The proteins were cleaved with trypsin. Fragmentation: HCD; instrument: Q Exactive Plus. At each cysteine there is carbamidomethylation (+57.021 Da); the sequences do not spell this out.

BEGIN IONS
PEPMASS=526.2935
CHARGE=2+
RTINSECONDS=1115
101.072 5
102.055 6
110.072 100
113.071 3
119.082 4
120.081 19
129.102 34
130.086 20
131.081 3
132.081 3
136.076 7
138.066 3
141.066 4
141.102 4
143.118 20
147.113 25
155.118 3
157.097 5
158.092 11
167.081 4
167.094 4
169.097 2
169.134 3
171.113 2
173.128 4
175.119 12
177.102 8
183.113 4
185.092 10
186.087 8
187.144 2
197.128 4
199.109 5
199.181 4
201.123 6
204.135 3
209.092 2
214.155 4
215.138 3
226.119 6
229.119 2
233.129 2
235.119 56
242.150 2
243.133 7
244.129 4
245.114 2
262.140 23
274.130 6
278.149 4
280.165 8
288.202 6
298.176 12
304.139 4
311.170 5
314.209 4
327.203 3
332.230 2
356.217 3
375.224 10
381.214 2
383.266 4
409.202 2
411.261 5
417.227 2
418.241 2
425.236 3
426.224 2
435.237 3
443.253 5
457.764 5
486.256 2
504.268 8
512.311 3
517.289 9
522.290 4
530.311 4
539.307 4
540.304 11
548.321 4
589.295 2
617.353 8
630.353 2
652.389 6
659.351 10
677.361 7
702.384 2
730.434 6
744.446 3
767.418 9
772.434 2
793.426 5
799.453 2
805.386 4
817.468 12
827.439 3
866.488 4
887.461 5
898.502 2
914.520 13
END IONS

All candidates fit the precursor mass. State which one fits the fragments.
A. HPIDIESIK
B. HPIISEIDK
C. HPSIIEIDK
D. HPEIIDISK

Best fit: C
Ion matches (b and y): 5 for A, 10 for B, 13 for C and 5 for D.

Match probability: 99%
Fragment ions: 102.055 immonium E | 110.072 immonium H | 129.102 y1-18 | 130.086 y1-17 | 147.113 y1 | 157.097 int. PS-28 | 167.081 int. PS-18 | 173.128 int. SI-28 | 183.113 int. SI-18 | 185.092 int. PS | 201.123 int. SI | 215.138 int. IE-28 | 229.119 int. ID | 235.119 b2 | 243.133 int. IE | 244.129 y2-18 | 245.114 y2-17 | 262.140 y2 | 280.165 int. PSI-18 | 298.176 int. PSI | 304.139 b3-18 | 314.209 int. SII | 356.217 int. IIE | 375.224 y3 | 411.261 int. PSII | 417.227 b4-18 | 435.237 b4 | 443.253 int. SIIE | 457.764 y8^2 | 486.256 y4-18 | 504.268 y4 | 517.289 precursor-18^2 | 530.311 b5-18 | 540.304 int. PSIIE | 548.321 b5 | 617.353 y5 | 659.351 b6-18 | 677.361 b6 | 730.434 y6 | 772.434 b7-18 | 799.453 y7-18 | 817.468 y7 | 887.461 b8-18 | 914.520 y8